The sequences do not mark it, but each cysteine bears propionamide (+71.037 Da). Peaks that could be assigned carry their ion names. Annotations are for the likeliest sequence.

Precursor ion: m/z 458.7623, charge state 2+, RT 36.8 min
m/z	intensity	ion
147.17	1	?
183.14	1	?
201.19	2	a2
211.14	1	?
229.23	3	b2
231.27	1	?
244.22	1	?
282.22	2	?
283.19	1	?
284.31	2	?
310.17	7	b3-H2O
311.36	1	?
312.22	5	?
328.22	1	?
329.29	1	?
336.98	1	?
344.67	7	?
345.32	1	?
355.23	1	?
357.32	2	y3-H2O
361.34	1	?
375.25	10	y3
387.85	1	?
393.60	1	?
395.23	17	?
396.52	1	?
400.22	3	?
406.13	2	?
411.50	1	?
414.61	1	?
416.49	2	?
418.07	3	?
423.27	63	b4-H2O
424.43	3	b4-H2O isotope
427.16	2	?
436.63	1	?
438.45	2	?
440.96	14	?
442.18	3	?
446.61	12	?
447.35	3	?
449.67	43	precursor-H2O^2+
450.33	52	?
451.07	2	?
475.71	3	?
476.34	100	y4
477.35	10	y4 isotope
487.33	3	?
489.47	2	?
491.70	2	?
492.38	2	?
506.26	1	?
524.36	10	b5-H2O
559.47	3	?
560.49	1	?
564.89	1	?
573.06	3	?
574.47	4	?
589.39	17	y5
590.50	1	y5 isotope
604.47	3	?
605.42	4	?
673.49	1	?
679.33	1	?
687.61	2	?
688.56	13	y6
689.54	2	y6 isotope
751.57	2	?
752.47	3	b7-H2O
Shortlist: {"EVVITPMK": "very strong, 99%"}
PTMs: none; Chemical formula: C41H73N9O12S; Precursor mass error: +0.1 ppm; Matched intensity: 60%; Bond coverage: 4 of 7

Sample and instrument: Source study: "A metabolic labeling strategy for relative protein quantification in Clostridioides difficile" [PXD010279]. Origin (species): Clostridioides difficile 630. Conditions of this sample: strain: 630Δerm; material: cells; extract: cytosolic protein fraction; medium: brain heart infusion (BHI) complex medium; time: late exponential phase; internal standard: 15N-labelled cells grown on 15N-CDCM. Cleaved with trypsin. The mass spectrometer used was LTQ Orbitrap Velos, with CID as the fragmentation method. Fragment tolerance: 0.5 m/z.